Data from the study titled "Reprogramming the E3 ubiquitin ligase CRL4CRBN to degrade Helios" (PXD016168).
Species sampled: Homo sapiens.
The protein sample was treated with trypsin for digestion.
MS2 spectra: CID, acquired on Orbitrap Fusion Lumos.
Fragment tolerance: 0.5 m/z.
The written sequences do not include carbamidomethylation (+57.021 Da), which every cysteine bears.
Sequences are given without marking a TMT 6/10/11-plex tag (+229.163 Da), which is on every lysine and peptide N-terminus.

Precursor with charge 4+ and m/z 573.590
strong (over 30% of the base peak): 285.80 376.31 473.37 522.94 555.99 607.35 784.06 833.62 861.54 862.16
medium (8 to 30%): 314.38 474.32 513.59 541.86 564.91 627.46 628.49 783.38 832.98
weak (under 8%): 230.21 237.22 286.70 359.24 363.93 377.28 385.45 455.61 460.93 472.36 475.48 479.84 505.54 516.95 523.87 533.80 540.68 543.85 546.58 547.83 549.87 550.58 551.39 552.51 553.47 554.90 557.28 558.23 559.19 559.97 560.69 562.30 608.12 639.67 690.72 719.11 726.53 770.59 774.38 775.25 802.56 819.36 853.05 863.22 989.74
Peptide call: RKPSPEPEGEVGPPK
P(correct): 0.99
PTMs: only the fixed ones; Chemical formula: C94[13C]12H174N23[15N]3O29; Bond coverage: 7 of 14; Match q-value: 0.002; Protein's organism: Homo sapiens; Observed mass: 2290.331 Da
Fragment matches: [(237.22, "y2++"), (285.80, "y3++"), (314.38, "y4++"), (376.31, "y1"), (377.28, "y1 iso1"), (473.37, "y2"), (474.32, "y2 iso1"), (522.94, "b10+++"), (555.99, "b11+++"), (607.35, "b13+++"), (627.46, "y4"), (628.49, "y4 iso1"), (690.72, "b8++"), (719.11, "b9++"), (783.38, "b10++"), (832.98, "b11++"), (861.54, "b12++")]